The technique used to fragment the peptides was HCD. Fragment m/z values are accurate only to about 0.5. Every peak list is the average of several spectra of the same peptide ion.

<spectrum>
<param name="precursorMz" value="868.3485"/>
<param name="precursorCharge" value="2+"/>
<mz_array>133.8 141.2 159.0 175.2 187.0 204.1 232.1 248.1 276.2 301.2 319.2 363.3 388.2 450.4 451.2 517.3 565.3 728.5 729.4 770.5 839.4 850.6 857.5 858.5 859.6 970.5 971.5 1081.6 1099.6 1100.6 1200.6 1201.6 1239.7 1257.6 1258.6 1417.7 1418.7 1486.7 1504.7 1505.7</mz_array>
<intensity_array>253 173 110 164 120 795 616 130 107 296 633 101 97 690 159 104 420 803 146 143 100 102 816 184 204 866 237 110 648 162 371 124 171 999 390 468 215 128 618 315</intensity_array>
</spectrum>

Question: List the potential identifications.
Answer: C(+57.02)ASC(+57.02)GTELEYDSSTR
Confidence: 99%

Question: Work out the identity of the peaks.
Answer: 175.2 = y1, 276.2 = y2, 363.3 = y3, 450.4 = y4, 565.3 = y5, 728.5 = y6, 857.5 = y7, 970.5 = y8, 1099.6 = y9, 1200.6 = y10, 1257.6 = y11, 1417.7 = y12, 1504.7 = y13, 232.1 = b2, 319.2 = b3, 839.4 = y7-H2O, 1081.6 = y9-H2O, 1239.7 = y11-H2O, 1486.7 = y13-H2O, 301.2 = b3-H2O, 204.1 = a2, 859.6 = p-H2O 2+, 729.4 = y6 isotope, 858.5 = y7 isotope, 971.5 = y8 isotope, 1100.6 = y9 isotope, 1201.6 = y10 isotope, 1258.6 = y11 isotope, 1418.7 = y12 isotope, 1505.7 = y13 isotope

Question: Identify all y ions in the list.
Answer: y1, y2, y3, y4, y5, y6, y7, y8, y9, y10, y11, y12 and y13.

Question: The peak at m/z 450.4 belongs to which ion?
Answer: The ion at m/z 450.4 is y4, corresponding to the last 4 residues (SSTR), charge 1+.

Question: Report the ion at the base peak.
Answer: m/z 1257.6 represents y11, namely the last 11 residues (GTELEYDSSTR), charge 1+.